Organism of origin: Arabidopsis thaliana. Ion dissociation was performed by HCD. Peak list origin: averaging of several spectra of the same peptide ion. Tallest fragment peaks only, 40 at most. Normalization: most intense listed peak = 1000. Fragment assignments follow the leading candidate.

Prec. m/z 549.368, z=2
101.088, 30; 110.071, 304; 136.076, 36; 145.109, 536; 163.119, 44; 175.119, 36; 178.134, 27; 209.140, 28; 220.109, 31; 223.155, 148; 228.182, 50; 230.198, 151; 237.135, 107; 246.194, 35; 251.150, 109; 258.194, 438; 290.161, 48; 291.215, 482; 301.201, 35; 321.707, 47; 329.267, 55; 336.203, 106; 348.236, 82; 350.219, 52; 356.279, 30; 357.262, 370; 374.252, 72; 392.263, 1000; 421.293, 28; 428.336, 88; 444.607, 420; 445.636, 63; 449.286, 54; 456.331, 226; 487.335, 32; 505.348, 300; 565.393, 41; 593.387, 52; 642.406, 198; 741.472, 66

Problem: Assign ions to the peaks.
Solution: 291.215 = y(1); 392.263 = y(2); 505.348 = y(3); 642.406 = y(4); 321.707 = y(4)^2+; 741.472 = y(5); 258.194 = b(1); 357.262 = b(2); 456.331 = b(3); 593.387 = b(4); 374.252 = y(2)-H2O; 487.335 = y(3)-H2O; 230.198 = a(1); 329.267 = a(2); 428.336 = a(3); 565.393 = a(4); 209.140 = int(VH-CO); 223.155 = int(HI-CO); 237.135 = int(VH); 251.150 = int(HI); 336.203 = int(VVH); 350.219 = int(VHI); 449.286 = int(VVHI); 110.071 = Imm-H; 145.109 = tag ion

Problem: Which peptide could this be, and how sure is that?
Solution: [iTRAQ4plex]-LVVHITK[iTRAQ4plex] - 0.99

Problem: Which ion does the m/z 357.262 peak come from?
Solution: The signal at m/z 357.262 is annotated b(2): the first 2 residues (LV), charge 1+.

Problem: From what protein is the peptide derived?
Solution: Ribulose bisphosphate carboxylase/oxygenase activase, chloroplastic (RCA, P10896), residues 141 to 147.

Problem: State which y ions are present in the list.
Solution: y1, y2, y3, y4 and y5.